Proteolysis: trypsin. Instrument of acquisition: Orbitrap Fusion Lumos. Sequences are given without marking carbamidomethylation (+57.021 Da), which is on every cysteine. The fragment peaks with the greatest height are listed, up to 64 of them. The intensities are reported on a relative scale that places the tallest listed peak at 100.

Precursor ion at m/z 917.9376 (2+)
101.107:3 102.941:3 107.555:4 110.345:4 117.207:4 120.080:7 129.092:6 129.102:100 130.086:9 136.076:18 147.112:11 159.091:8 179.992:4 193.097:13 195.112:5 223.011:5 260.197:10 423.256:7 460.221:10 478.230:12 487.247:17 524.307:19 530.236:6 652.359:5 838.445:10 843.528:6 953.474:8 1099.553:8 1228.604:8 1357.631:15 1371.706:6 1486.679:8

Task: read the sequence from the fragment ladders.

Precursor: m/z 917.9376; charge: 2+; neutral mass: 1833.861 Da.

y ions: C-terminus first, starting mass water plus a proton (19.018):
y1 147.112: +128.094 = K
y2 260.197: +113.085 = L/I
y3 423.256: +163.059 = Y
y4 524.307: +101.051 = T
y5 652.359: +128.052 = Q
y6 838.445: +186.086 = W
y8 1099.553: +261.108 = a gap that fits F + N (order open)
y9 1228.604: +129.051 = E
y10 1357.631: +129.027 = E
y11 1486.679: +129.048 = E
Taking the last y ion from MH+ leaves 348.19 = unidentified residues

These steps get as far as <gap 348.19>EEE<gap 261.108>WQTYLK, leaving the gaps open. Any L could be I.

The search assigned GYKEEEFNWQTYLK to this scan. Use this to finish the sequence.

Gap 348.19 -> GYK (348.180)
Gap 261.108 -> FN (261.111)
Calculated mass 1833.857 Da; observed 1833.861 Da.

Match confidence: almost certain
Interpreted peaks: 101.107 imm. K | 120.080 imm. F | 129.102 y1-H2O | 130.086 y1-NH3 | 136.076 imm. Y | 147.112 y1 | 159.091 imm. W | 193.097 a2 | 260.197 y2 | 423.256 y3 | 460.221 b4-H2O | 478.230 b4 | 524.307 y4 | 530.236 int. NWQT | 652.359 y5 | 838.445 y6 | 1099.553 y8 | 1228.604 y9 | 1357.631 y10 | 1486.679 y11